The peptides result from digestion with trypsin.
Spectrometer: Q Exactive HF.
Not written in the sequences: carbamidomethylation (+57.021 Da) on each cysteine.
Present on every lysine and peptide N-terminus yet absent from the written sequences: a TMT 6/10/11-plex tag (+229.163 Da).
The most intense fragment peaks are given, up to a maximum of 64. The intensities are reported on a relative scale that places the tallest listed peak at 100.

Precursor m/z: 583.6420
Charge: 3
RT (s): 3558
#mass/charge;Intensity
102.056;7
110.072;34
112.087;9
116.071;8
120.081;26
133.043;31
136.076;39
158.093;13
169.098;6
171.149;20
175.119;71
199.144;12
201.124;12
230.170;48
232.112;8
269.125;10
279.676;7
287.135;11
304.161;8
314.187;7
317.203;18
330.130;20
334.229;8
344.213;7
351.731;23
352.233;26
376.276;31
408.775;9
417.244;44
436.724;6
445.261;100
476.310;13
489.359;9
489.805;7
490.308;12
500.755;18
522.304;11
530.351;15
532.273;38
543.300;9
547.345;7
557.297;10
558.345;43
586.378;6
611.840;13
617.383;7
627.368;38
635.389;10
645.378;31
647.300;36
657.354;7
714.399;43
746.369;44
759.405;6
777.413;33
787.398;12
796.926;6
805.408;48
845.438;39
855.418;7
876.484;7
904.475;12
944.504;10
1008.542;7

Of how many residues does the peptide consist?
It has 13 residues.

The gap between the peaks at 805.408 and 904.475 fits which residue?
A gap of 99.067 fits valine (V), residue mass 99.068.

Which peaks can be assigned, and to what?
y1 +R 175.119
y2 +E 304.161
y3 +I 417.244
y4 +D 532.273
y5 +D 647.300
y6 +V 746.369
y7 +V 845.438
y8 +V 944.504
b1 +S 317.203
b2 +Q 445.261
b3 +L 558.345
b4 +S 645.378
b5 +C 805.408
b6 +V 904.475
y1-NH3 158.093
y2-NH3 287.135
b4-H2O 627.368
b5-H2O 787.398
a3 530.351
a4 617.383
a5 777.413
a6 876.484
VV-CO internal 171.149
VV internal 199.144
LS internal 201.124
VDD internal 330.130
imm E 102.056
imm R-NH3 112.087
imm C(cam) 133.043
intact tag 230.170

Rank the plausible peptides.
SQLSCVVVDDIER
Confidence: confident
Other candidates: nothing close

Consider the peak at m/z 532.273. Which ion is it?
Ion y4 is the peak at m/z 532.273: the last 4 residues (DIER), charge 1+.

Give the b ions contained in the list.
b1, b2, b3, b4, b5 and b6.

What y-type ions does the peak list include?
y1, y2, y3, y4, y5, y6, y7 and y8.

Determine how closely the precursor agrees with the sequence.
With a calculated m/z of 583.6399, the error comes to +3.7 ppm.